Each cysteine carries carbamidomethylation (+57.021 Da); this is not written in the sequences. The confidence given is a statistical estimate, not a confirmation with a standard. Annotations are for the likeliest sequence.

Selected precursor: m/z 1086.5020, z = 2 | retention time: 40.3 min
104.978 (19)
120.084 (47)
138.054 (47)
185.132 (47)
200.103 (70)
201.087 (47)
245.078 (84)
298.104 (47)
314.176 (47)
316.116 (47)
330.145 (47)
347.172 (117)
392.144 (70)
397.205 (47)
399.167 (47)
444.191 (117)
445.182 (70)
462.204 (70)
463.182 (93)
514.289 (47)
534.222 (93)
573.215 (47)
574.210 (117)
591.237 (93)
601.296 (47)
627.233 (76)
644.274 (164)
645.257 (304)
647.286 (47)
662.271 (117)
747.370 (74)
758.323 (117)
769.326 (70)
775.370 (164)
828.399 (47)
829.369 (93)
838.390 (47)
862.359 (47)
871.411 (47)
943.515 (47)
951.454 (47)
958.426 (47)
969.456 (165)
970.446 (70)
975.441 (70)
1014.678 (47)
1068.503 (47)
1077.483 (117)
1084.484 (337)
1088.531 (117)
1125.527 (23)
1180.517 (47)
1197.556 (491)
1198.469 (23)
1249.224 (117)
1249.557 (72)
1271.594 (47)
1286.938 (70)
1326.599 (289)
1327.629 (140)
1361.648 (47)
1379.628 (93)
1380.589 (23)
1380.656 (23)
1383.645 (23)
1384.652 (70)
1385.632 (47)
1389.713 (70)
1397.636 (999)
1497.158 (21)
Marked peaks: 200.10 = b2; 201.09 = internal EA; 245.08 = internal DE; 298.10 = internal DEA-H2O; 316.12 = internal DEA; 330.15 = b3-NH3; 347.17 = b3; 392.14 = internal FDE; 397.21 = y3; 444.19 = b4-H2O; 462.20 = b4; 463.18 = internal AFDE; 534.22 = y9-NH3^2; 574.21 = b5-NH3; 591.24 = b5; 644.27 = b6-H2O; 645.26 = b6-NH3; 662.27 = b6; 747.37 = a7; 758.32 = b7-NH3; 769.33 = y6; 775.37 = b7; 828.40 = b8-H2O; 829.37 = b8-NH3; 951.45 = y8-H2O; 958.43 = b9-NH3; 969.46 = y8; 975.44 = b9; 1077.48 = precursor-H2O^2; 1084.48 = y9; 1088.53 = b10; 1180.52 = y10-NH3; 1197.56 = y10; 1326.60 = y11; 1379.63 = y12-H2O; 1385.63 = b13-H2O; 1397.64 = y12
ID: QAFDEAIAELDSLNEESYK (firm)
Modified residues: none; Chemical formula: C94H142N22O37; Calculated monoisotopic mass: 2170.9906 Da; Error: -0.5 ppm; Observed mass: 2170.989 Da

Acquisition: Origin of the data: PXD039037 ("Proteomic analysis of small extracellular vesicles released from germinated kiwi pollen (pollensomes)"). Species of origin: Actinidia chinensis. Sample conditions: material: extracellular vesicles from pollen; treatment: germinated pollen; medium: germination medium (10% sucrose, boric acid, calcium nitrate). Proteolysis: trypsin. Which instrument? TripleTOF 6600.